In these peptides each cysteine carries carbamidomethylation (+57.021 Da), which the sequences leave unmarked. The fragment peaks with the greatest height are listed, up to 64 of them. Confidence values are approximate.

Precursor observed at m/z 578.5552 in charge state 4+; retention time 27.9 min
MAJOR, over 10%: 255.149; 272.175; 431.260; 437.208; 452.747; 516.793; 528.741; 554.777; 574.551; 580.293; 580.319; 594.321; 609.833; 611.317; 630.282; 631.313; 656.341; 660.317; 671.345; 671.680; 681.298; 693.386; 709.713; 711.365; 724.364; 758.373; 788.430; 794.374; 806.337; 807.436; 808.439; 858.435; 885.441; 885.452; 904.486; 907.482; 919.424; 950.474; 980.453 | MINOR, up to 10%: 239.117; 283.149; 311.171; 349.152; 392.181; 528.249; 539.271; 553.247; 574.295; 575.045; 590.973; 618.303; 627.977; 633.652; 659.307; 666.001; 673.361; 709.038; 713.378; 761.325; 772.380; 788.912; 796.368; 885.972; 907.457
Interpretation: WILEGHKNDWKPNVYGQVK (very high)
Modified residues: none; Formula: C108H159N29O28
Assigned peaks: 904.486: y8, 272.175: a2, 594.321: y5, 671.680: y17+++ isotope, 452.747: y8++, 671.345: y17+++, 693.386: y6, 431.260: y4, 609.833: y10++, 724.364: y12++, 885.452: y15++, 516.793: y9++, 807.436: y7, 631.313: b10-H2O++, 574.551: precursor-NH3++++ isotope, 709.038: y18+++, 349.152: int(YGQ), 633.652: y16+++, 659.307: int(PNVYGQ), 574.295: precursor-NH3++++, 311.171: int(PNV)

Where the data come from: The analysed material came from Flavobacterium sp. F52. Conditions of this sample: strain: DSM2064 (UW101); material: whole cells; medium: minimal A medium with glucose. Proteolysis was carried out with trypsin. Instrument | Orbitrap Fusion.